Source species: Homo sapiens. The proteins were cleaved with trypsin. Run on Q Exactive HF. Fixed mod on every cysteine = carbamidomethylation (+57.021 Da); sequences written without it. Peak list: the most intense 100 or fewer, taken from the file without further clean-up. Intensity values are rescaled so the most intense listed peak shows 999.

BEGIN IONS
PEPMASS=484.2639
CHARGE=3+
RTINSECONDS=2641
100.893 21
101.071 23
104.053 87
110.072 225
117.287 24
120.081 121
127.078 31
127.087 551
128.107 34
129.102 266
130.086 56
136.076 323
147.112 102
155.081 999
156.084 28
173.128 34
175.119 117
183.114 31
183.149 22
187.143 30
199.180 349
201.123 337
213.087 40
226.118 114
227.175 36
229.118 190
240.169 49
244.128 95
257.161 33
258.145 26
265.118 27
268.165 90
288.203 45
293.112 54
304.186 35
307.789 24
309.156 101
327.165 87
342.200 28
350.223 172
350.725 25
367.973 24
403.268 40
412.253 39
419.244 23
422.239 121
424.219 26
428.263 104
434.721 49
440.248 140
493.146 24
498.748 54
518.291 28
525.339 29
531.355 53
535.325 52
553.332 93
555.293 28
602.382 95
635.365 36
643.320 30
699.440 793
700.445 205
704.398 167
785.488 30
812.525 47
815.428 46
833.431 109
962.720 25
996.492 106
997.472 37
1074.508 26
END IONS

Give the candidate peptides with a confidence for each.
LLDLYESVDKQK [99%]

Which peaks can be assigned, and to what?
[(147.112, "y1"), (403.268, "y3"), (518.291, "y4"), (704.398, "y6"), (833.431, "y7"), (996.492, "y8"), (498.748, "y8++"), (555.293, "y9++"), (227.175, "b2"), (342.200, "b3"), (129.102, "y1-H2O"), (130.086, "y1-NH3"), (257.161, "y2-H2O"), (258.145, "y2-NH3"), (815.428, "y7-H2O"), (199.180, "a2"), (101.071, "Imm-Q"), (136.076, "Imm-Y")]